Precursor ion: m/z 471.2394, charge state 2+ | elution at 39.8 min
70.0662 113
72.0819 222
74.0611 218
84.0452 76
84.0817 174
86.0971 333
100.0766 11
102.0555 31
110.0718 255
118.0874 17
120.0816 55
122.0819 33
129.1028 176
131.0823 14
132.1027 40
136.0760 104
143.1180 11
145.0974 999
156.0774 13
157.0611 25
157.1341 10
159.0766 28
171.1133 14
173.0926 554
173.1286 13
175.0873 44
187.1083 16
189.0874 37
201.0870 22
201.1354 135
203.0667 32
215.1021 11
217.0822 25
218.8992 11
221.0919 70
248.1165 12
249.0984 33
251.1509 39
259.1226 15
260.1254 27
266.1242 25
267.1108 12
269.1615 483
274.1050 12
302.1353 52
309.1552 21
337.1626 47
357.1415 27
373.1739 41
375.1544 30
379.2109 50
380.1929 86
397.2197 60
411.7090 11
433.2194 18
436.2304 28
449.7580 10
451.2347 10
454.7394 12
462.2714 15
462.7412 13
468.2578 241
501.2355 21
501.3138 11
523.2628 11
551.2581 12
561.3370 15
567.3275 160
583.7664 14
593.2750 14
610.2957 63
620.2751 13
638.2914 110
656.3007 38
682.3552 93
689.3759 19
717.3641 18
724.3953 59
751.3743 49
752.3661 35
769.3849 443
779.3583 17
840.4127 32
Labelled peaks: 132.1027 -> y1, 269.1615 -> y2, 397.2197 -> y3, 468.2578 -> y4, 567.3275 -> y5, 682.3552 -> y6, 769.3849 -> y7, 840.4127 -> y8, 173.0926 -> b2, 260.1254 -> b3, 375.1544 -> b4, 251.1509 -> y2-H2O, 379.2109 -> y3-H2O, 380.1929 -> y3-NH3, 451.2347 -> y4-NH3, 751.3743 -> y7-H2O, 752.3661 -> y7-NH3, 411.7090 -> y8-H2O++, 357.1415 -> b4-H2O, 74.0611 -> a1, 145.0974 -> a2, 131.0823 -> int AS-CO, 143.1180 -> int VA-CO, 159.0766 -> int AS, 171.1133 -> int VA, 187.1083 -> int DV-CO, 203.0667 -> int SD, 215.1021 -> int DV, 266.1242 -> int QH, 274.1050 -> int ASD, 302.1353 -> int SDV, 337.1626 -> int AQH, 373.1739 -> int ASDV, 436.2304 -> int VAQH, 72.0819 -> Imm-V, 84.0452 -> Imm-Q-NH3, 86.0971 -> Imm-L/I, 110.0718 -> Imm-H
Possible sequences:
1. TASDVAQHL [0.99]
Modifications: none
Precursor mass error: +3.0 ppm
Bond coverage: 8 of 8
Protein match: ATP-dependent DNA helicase Q4 (RECQL4, O94761)
Location: 648-656
Neutral mass: 940.464 Da
Order not fixed by the main ion series: none

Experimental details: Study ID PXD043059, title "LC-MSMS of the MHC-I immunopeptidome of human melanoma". organism=Homo sapiens. Sample conditions: extract: MHC class I immunoprecipitated peptides. Measurement was carried out with no protease digestion. Mass spectrometer: orbitrap.